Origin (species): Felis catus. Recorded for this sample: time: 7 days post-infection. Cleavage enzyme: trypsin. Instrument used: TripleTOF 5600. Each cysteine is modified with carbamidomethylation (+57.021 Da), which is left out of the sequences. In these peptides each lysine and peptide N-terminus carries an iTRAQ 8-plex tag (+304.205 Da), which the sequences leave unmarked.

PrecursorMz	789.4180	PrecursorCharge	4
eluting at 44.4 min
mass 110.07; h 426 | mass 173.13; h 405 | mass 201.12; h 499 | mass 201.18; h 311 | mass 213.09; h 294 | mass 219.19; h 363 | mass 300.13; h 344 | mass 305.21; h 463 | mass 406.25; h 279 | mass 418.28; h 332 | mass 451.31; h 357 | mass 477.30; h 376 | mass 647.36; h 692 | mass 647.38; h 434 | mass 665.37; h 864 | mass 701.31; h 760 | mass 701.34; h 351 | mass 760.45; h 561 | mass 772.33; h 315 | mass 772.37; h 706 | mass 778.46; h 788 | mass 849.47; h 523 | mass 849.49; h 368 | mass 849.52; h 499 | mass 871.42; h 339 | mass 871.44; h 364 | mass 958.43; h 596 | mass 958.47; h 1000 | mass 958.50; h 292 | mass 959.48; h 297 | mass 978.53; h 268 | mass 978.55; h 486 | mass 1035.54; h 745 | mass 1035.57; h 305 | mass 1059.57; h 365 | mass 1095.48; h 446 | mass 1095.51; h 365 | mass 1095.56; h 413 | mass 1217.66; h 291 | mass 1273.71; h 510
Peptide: TATSLAEGLSLVVTPDSIHSVAPENEGR [90%]
Matched intensity: 53%
Backbone bonds with an ion: 12 of 27
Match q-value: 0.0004
Protein's organism: Felis catus
Neutral mass: 3153.643 Da
Residues the ladder does not order: T3-S4, L9-I18, P23-R28
Peak annotations: 958.47 y9 | 665.37 b4 | 778.46 b5 | 701.31 y6 | 772.37 y7 | 647.36 b4-H2O | 760.45 b5-H2O | 201.12 SL internal | 978.55 b7 | 110.07 immonium H | 173.13 SL-CO internal | 477.30 b2 | 849.49 b6 | 1095.51 y10 | 871.42 y8 | 1035.57 b8 | 213.09 PD internal | 1217.66 b10-H2O | 406.25 b1